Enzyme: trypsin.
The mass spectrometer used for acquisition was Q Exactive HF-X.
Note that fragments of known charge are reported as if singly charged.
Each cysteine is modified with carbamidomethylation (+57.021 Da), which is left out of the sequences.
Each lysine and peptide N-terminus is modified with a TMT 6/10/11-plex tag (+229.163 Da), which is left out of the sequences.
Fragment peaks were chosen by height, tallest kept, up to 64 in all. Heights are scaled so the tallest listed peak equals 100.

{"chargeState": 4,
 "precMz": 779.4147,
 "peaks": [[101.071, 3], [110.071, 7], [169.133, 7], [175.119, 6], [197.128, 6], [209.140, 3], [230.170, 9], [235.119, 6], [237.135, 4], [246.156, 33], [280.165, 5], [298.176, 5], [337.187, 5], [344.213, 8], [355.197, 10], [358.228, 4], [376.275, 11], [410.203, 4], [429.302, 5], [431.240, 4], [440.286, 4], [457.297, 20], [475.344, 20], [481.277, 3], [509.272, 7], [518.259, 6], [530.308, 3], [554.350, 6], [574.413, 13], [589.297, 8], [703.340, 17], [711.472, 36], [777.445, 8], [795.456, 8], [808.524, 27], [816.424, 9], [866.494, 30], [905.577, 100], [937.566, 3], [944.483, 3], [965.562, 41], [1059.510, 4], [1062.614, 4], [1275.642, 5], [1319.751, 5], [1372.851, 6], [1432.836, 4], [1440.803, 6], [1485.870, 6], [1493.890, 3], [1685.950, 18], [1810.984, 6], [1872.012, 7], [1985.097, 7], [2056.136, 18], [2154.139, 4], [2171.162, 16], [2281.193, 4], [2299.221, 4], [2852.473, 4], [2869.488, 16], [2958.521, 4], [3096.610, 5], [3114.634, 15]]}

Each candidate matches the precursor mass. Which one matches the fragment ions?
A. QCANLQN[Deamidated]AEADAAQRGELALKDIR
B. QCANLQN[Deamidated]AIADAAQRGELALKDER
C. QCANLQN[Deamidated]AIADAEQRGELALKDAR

C
Matches among the b and y ions: 12 for A, 14 for B and 17 for C.

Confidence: 0.99
Peak annotations: {"y1": 175.119, "y2": 246.156, "y11": 1485.870, "y13": 1685.950, "y15": 1872.012, "y16": 1985.097, "y17": 2056.136, "y18": 2171.162, "y19": 2299.221, "b1": 358.228, "b2": 518.259, "b3": 589.297, "b4": 703.340, "b5": 816.424, "b6": 944.483, "b7": 1059.510, "b22": 2869.488, "y18-NH3": 2154.139, "y19-H2O": 2281.193, "b22-NH3": 2852.473, "parent": 3114.634, "imm(Q)": 101.071, "tag ion": 230.170}